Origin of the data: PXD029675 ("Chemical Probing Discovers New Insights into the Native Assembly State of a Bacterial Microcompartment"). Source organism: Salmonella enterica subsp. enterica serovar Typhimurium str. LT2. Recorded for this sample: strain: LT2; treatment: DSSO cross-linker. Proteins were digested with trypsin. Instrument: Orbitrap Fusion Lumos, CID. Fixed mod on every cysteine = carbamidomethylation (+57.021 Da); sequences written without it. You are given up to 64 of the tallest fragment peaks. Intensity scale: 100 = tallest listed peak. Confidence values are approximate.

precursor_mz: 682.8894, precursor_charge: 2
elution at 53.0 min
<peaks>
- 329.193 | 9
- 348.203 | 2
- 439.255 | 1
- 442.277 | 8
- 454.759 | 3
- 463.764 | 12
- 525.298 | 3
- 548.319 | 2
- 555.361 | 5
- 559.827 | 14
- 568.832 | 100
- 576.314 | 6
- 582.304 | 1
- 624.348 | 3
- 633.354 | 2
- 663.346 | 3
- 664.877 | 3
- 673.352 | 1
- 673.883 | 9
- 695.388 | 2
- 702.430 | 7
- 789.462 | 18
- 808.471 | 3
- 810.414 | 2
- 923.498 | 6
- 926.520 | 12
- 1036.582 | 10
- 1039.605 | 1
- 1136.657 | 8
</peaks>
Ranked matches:
1. VEPLHSFILPGR (near certain, 99%)
Mods: none | Formula: C64H101N17O16 | Error: +2.2 ppm | Intensity explained: 96%
Ions assigned: {"y3": 329.193, "y4": 442.277, "y5": 555.361, "y6": 702.430, "y7": 789.462, "y8": 926.520, "y8 2+": 463.764, "y9": 1039.605, "y10": 1136.657, "y10 2+": 568.832, "y11 2+": 633.354, "b4": 439.255, "b5": 576.314, "b6": 663.346, "b7": 810.414, "b8": 923.498, "b9": 1036.582, "y8-H2O 2+": 454.759, "y10-H2O 2+": 559.827, "y11-H2O 2+": 624.348, "a5": 548.319, "parent-H2O 2+": 673.883, "int(PLH)": 348.203, "int(PLHSF)": 582.304, "int(PLHSFI)": 695.388}